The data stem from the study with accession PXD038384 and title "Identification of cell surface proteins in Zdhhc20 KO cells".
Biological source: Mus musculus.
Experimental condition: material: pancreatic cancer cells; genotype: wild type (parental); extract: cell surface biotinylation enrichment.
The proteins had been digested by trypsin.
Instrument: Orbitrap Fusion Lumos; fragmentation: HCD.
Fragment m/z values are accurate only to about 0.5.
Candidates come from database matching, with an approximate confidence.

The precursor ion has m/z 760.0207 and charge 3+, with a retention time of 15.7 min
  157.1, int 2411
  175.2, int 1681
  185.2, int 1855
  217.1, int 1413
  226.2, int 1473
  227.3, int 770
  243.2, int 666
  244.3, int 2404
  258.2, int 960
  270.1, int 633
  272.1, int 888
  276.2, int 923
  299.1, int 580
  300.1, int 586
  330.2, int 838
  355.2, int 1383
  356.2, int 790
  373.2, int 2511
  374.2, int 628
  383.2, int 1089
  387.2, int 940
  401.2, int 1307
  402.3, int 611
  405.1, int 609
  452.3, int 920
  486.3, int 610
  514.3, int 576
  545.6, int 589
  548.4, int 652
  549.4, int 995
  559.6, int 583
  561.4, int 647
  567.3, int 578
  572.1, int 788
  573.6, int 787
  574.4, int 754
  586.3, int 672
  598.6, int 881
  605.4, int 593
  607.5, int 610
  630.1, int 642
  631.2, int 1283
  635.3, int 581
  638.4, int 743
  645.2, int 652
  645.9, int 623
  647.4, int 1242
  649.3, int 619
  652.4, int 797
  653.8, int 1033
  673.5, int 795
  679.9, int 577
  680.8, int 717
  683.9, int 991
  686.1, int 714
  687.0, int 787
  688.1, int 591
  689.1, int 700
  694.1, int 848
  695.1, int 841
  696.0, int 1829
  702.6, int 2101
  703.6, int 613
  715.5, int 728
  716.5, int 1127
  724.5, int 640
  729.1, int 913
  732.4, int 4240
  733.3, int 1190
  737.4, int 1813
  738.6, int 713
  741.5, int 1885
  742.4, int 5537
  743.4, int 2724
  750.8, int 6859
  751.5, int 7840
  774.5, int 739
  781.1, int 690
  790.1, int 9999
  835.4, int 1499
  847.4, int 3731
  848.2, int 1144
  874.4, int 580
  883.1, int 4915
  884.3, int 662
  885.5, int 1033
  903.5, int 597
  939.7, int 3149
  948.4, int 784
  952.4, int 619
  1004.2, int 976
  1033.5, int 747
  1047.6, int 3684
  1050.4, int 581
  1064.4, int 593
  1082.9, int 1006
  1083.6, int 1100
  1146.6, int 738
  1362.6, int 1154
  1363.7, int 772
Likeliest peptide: LASELADPDRPHEDPTEEEK, probability 99%
Calculated monoisotopic mass: 2277.0397 Da
Source protein: Sodium-dependent phosphate transporter 2 (Slc20a2, Q80UP8)
Position in protein: 457-476
Order taken from the database: A6-D7, R10-E13, T16-E17, E19-K20
Matched peaks: a2 157.1 | b2 185.2 | a3 244.3 | y2-H2O 258.2 | b3 272.1 | y2 276.2 | a4 373.2 | b4-H2O 383.2 | y3-H2O 387.2 | b4 401.2 | y3 405.1 | b5 514.3 | b6-H2O 567.3 | y5 635.3 | y11^2 683.9 | b13^2 716.5 | y6 732.4 | y6+i 733.3 | y12^2 741.5 | y13^2 790.1 | y7 847.4 | y7+i 848.2 | y15^2 883.1 | y16^2 939.7 | y17^2 1004.2 | y18^2 1047.6 | y19^2 1082.9